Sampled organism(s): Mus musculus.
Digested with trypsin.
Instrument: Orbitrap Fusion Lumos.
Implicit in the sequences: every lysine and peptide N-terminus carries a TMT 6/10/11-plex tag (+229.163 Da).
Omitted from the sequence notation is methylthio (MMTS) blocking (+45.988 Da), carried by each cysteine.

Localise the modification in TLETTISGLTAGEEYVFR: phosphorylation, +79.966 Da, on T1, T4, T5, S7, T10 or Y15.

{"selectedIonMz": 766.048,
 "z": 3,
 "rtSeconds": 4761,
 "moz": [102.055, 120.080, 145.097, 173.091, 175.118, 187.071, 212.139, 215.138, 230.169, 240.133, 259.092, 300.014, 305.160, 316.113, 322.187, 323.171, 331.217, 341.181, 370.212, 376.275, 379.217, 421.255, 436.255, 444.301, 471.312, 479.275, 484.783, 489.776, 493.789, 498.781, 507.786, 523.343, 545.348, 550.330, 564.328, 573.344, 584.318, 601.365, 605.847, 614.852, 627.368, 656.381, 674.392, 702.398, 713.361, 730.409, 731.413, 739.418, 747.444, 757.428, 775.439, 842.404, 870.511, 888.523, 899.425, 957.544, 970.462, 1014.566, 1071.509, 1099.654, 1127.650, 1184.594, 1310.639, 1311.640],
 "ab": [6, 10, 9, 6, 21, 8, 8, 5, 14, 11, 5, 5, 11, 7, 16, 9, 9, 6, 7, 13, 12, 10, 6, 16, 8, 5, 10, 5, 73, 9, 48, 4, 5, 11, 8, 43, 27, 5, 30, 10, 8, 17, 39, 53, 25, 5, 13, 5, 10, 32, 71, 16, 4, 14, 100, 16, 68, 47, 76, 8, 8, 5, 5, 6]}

Site assignment: S7 (TLETTIS(+79.97)GLTAGEEYVFR). The observation of b5 at 775.439 and b6 at 888.523 is consistent with S7 and inconsistent with T5. Checked against b4 at 674.392, b5 at 775.439 and b6 at 888.523: S7 fits, no fit for T4. Supporting ion data: y9 at 1071.509 and y10 at 1184.594. Fit: S7, not T10.

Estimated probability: 99%
Marked peaks:
899.43	y7
1071.51	y9
775.44	b5
970.46	y8
1014.57	b8-H3PO4
573.34	b3
674.39	b4
757.43	b5-H2O
584.32	y4
713.36	y5
175.12	y1
656.38	b4-H2O
322.19	y2
957.54	b7-H3PO4
842.40	y6
444.30	b2
230.17	intact tag
888.52	b6
305.16	y2-NH3
120.08	immonium F
421.26	y3
747.44	a5
145.10	int TA-CO
331.22	b1
1127.65	b9-H3PO4
187.07	int GE
316.11	int GEE
173.09	int TA
102.06	immonium E
1311.64	y12-H3PO4 isotope
259.09	int EE
1310.64	y12-H3PO4
545.35	a3
1184.59	y10
215.14	int TI
870.51	b6-H2O